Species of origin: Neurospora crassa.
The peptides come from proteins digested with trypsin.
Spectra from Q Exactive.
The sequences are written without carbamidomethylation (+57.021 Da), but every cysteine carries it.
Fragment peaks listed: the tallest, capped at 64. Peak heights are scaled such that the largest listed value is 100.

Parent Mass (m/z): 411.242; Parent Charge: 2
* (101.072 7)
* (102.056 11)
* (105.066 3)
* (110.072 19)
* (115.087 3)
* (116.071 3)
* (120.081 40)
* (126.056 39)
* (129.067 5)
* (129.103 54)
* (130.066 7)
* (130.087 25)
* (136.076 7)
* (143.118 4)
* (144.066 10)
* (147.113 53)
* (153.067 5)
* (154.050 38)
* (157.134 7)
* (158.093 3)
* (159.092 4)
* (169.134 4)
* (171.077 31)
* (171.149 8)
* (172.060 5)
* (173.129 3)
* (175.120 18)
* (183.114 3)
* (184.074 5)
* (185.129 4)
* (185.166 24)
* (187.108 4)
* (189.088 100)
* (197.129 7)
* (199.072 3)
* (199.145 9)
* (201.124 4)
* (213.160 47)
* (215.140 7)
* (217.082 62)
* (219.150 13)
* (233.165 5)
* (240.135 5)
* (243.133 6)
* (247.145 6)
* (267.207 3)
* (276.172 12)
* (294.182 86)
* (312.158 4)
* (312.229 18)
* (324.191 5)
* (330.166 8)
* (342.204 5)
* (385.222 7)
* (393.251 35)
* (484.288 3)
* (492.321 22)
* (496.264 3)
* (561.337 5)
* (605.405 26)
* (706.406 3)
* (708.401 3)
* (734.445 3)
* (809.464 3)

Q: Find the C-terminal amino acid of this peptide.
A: Lysine, written K.

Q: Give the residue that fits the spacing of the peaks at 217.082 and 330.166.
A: The spacing of 113.084 matches leucine or isoleucine (L/I), whose residue mass is 113.084.

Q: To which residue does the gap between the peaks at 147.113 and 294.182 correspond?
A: gap=147.069; residue=phenylalanine (F); residue mass=147.068

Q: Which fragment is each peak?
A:
y1+	147.11
y2+	294.18
y3+	393.25
y4+	492.32
y5+	605.41
y6+	734.45
b2+	217.08
b3+	330.17
y1-H2O+	129.10
y1-NH3+	130.09
y2-H2O+	276.17
b2-H2O+	199.07
b3-H2O+	312.16
a2+	189.09
int. VV-CO	171.15
int. LV-CO	185.17
int. VV	199.15
int. LV	213.16
int. EL-CO	215.14
int. VF-CO	219.15
int. EL	243.13
int. VF	247.15
int. LVV	312.23
int. ELV-H2O	324.19
int. ELV	342.20
immonium E	102.06
immonium F	120.08

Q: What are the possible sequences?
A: {"SELVVFK": "confident, 99%"}

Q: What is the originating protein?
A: Sugar phosphate phosphatase (NCU07814, Q7S042), residues 384 to 390.

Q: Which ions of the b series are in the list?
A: b2 and b3.